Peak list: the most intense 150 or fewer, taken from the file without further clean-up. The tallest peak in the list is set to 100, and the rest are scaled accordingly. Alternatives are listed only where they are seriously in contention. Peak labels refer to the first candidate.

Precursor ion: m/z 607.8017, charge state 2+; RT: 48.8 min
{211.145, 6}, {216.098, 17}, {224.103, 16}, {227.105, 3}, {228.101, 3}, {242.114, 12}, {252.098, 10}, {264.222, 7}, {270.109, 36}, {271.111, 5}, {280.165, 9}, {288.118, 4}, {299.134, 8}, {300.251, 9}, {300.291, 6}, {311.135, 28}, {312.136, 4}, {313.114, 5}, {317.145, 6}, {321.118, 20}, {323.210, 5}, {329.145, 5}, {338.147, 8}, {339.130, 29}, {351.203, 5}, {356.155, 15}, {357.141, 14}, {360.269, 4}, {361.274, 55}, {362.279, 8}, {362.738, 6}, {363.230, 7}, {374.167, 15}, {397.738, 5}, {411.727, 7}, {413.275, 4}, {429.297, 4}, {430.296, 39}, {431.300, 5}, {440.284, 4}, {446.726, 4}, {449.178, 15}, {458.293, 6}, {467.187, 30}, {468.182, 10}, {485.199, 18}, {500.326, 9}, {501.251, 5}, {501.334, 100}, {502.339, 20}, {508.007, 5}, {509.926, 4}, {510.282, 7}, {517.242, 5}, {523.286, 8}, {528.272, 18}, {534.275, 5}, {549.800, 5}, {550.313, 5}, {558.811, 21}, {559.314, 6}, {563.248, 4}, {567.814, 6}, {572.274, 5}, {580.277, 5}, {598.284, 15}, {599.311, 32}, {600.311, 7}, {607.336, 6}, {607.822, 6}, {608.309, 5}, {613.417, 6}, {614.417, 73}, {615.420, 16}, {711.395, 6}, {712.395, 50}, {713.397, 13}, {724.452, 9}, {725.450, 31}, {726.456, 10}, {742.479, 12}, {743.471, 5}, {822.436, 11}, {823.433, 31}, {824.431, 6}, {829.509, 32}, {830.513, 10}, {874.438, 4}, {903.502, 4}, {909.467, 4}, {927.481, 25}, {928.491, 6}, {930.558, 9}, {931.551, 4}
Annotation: 211.15 internal-PL | 216.10 internal-SQ | 264.22 y2 | 270.11 b3-H2O | 271.11 b3-H2O isotope | 288.12 b3 | 299.13 internal-TSQ-H2O | 317.15 internal-TSQ | 357.14 b4-H2O | 361.27 y3 | 362.28 y3 isotope | 374.17 internal-GTSQ | 411.73 y7-H2O 2+ | 430.30 y4-H3PO4 | 431.30 y4-H3PO4 isotope | 449.18 internal-LAS(ph)P | 485.20 b5-H2O | 501.33 y5-H3PO4 | 502.34 y5-H3PO4 isotope | 528.27 y4 | 534.28 y10-H2O 2+ | 558.81 parent-H3PO4 2+ | 559.31 parent-H3PO4 2+ isotope | 598.28 b6-H2O | 599.31 y5 | 600.31 y5 isotope | 614.42 y6-H3PO4 | 615.42 y6-H3PO4 isotope | 712.40 y6 | 713.40 y6 isotope | 742.48 y7-H3PO4 | 822.44 y7-H2O | 823.43 y7-NH3 | 824.43 y7-NH3 isotope | 829.51 y8-H3PO4 | 830.51 y8-H3PO4 isotope | 909.47 y8-H2O | 927.48 y8 | 928.49 y8 isotope | 930.56 y9-H3PO4
Match: EGTSQLAS(ph)PLK(+4)
P(correct): 99%
Elemental formula: C48H80[2H]4N13O21P
Theoretical neutral mass: 1213.5893 Da
Precursor mass error: -0.4 ppm
Matched intensity: 64%
Protein match: 1-phosphatidylinositol 4,5-bisphosphate phosphodiesterase eta-1 (PLCH1, Q4KWH8)
Position in protein: 1379-1389
Measured neutral mass: 1213.589 Da
Residues the ladder does not order: E1-T3, S4-Q5, L10-K11

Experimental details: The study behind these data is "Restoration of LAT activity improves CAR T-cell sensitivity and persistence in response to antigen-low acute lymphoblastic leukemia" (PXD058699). Sample from Homo sapiens. Sample details: strain: Jurkat (CD22BBz CAR clone) co-incubated with NALM6; material: cells; time: 15 min co-incubation; extract: phosphopeptides (TiO2 and Fe-NTA enrichment); fraction: high pH fraction 5. Cleavage enzyme: trypsin. Spectra were acquired by HCD fragmentation; the instrument was Q Exactive HF-X.